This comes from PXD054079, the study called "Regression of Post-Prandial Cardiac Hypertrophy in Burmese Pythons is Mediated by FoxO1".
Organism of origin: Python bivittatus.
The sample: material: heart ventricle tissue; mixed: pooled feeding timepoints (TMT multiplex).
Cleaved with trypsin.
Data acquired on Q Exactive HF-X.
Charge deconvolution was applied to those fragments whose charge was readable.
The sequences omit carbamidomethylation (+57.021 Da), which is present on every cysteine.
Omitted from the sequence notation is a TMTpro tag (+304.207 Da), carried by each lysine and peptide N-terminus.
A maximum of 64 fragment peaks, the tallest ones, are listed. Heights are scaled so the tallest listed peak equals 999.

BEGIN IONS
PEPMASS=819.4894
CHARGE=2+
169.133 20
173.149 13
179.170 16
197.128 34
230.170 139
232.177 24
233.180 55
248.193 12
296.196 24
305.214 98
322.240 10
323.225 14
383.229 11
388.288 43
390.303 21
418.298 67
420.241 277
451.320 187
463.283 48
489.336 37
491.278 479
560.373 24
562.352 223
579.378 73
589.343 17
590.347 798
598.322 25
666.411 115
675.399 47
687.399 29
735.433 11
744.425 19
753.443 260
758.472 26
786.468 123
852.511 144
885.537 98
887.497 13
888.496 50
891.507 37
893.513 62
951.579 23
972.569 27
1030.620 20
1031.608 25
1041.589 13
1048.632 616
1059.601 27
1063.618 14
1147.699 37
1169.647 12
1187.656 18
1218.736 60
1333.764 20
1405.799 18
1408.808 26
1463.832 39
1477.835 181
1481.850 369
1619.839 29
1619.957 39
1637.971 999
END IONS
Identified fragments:
169.133 → int(VP-CO)
197.128 → int(VP)
296.196 → int(VPV)
305.214 → cleaved tag
383.229 → int(PVVS)
420.241 → b1
451.320 → y1
463.283 → a2
491.278 → b2
562.352 → a3
579.378 → y2
590.347 → b3
598.322 → int(PVVSSQ)
666.411 → y3
687.399 → b4
735.433 → y4-H2O
753.443 → y4
758.472 → a5
786.468 → b5
852.511 → y5
885.537 → b6
951.579 → y6
972.569 → b7
1030.620 → y7-H2O
1031.608 → y7-NH3
1041.589 → b8-H2O
1048.632 → y7
1059.601 → b8
1147.699 → y8
1169.647 → b9-H2O
1187.656 → b9
1218.736 → y9
1637.971 → parent
Best hit: DAVPVVSSQK
Confidence: 0.99
Competing matches: nothing close
Modified residues: only the fixed ones
Molecular formula: C60[13C]14H126N14[15N]4O22
Calculated mass: 1636.9645 Da
Mass error: -0.2 ppm
Intensity explained: 77%
Bond coverage: 9 of 9
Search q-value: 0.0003
Protein: non-specific serine/threonine protein kinase (ALPK3, A0A9F2MY22)
Species: Python bivittatus
Neutral mass: 1636.964 Da